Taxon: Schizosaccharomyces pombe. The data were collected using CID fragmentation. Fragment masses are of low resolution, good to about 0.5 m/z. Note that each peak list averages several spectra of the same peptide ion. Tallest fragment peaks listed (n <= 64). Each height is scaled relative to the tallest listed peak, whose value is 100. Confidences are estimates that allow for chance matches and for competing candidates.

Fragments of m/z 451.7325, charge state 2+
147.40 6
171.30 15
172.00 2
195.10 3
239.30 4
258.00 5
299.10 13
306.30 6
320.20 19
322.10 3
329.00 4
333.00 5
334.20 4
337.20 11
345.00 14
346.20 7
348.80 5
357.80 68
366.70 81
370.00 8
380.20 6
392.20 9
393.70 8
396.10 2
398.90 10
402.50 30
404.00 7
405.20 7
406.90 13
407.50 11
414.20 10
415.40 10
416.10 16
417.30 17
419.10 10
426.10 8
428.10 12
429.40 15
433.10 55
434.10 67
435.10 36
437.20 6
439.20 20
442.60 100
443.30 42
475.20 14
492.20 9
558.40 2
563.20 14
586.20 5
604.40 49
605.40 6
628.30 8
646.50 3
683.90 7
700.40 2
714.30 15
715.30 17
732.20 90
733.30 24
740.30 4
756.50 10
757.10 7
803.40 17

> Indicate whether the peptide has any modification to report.
None to report.

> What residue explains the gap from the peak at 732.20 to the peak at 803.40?
The difference is 71.20, which corresponds to alanine (A), residue mass 71.04.

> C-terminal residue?
Lysine, symbol K.

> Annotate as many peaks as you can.
- 171.30: b_2
- 299.10: b_3
- 366.70: y_6^2+
- 402.50: y_7^2+
- 428.10: b_4
- 442.60: precursor-H2O^2+
- 475.20: y_4
- 586.20: y_5-H2O
- 604.40: y_5
- 605.40: y_5 isotope
- 628.30: b_6
- 714.30: y_6-H2O
- 715.30: y_6-NH3
- 732.20: y_6
- 733.30: y_6 isotope
- 756.50: b_7
- 803.40: y_7

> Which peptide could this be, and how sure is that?
1. VAQEEAQK 99%